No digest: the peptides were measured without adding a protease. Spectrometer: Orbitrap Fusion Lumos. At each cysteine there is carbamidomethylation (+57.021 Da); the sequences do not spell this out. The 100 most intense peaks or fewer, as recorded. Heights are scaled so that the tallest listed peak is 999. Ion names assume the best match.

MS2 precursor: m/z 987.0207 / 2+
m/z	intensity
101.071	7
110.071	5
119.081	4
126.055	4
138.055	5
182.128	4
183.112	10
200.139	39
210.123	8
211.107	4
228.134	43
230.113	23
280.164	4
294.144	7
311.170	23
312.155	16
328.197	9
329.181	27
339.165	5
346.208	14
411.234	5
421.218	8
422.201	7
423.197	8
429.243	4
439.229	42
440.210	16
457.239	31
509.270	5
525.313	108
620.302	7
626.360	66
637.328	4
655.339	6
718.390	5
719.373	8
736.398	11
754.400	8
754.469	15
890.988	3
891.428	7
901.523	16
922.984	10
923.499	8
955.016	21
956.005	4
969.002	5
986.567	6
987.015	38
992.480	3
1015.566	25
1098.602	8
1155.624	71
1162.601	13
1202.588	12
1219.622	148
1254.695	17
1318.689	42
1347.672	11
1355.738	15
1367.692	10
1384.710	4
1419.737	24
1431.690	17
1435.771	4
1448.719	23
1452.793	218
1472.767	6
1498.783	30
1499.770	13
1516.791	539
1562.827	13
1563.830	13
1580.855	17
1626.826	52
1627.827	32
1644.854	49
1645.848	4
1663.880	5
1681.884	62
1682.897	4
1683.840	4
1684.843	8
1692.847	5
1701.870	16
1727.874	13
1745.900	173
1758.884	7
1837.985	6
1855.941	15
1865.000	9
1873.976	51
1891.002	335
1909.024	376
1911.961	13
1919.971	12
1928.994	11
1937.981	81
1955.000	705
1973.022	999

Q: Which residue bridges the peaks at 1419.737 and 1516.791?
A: The gap is 97.054, which matches proline (P), residue mass 97.053.

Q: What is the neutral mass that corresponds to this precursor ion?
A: With 1.00728 as the proton mass, (m/z − 1.00728) × 2 = 1972.027 Da.

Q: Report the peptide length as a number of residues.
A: It has 18 residues.

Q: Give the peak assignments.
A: 1973.022 is prec, 1516.791 is y14, 1452.793 is y14-CH4SO, 1745.900 is y16, 1219.622 is y11, 525.313 is y5, 1155.624 is y11-CH4SO, 626.360 is y6, 1626.826 is y15-H2O, 1644.854 is y15, 228.134 is b2, 439.229 is b4-H2O, 1318.689 is y12, 200.139 is a2, 987.015 is prec^2, 1627.827 is y15-H2O M+1, 457.239 is b4, 1498.783 is y14-H2O, 329.181 is b3, 1015.566 is y9, 1419.737 is y13, 1448.719 is b13, 311.170 is b3-H2O, 955.016 is prec-CH4SO^2, 1254.695 is y12-CH4SO, 1580.855 is y15-CH4SO, 1431.690 is b13-NH3, 1701.870 is b15, 440.210 is b4-NH3, 312.155 is b3-NH3, 901.523 is y8, 1355.738 is y13-CH4SO, 1855.941 is b17, 1162.601 is y10, 1727.874 is y16-H2O, 1202.588 is y11-NH3, 736.398 is b7-H2O, 1347.672 is b12, 922.984 is y17^2, 1098.602 is y10-CH4SO, 1684.843 is b15-NH3, 210.123 is b2-H2O, 101.071 is a1, 1758.884 is b16, 655.339 is b6, 411.234 is y4-NH3, 1384.710 is b13-CH4SO, 211.107 is b2-NH3, 637.328 is b6-H2O, 1645.848 is y15 M+1, 429.243 is a4, 890.988 is y17-CH4SO^2

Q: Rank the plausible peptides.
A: {"QVTQPTVGM[Oxidation]NFKTPRGPV": "near certain"}

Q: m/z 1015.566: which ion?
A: It is y9 at m/z 1015.566: the last 9 residues (NFKTPRGPV), charge 1+.

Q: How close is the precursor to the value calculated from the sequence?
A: A theoretical m/z of 987.0173 puts the error at +3.5 ppm.